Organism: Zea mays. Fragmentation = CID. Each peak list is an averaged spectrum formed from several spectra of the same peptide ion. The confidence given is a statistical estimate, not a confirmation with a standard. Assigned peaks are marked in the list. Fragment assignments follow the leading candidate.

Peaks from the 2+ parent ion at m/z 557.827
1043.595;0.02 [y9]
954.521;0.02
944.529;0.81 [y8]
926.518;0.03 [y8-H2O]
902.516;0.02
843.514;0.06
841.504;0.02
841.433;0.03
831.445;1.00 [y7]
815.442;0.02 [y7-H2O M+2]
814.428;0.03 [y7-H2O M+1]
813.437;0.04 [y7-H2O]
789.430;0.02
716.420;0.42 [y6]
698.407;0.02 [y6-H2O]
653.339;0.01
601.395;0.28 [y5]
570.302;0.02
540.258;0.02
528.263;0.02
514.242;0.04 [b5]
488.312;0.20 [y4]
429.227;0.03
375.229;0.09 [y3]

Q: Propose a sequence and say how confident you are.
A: AVIDDLLTVR
How sure: confident, 99%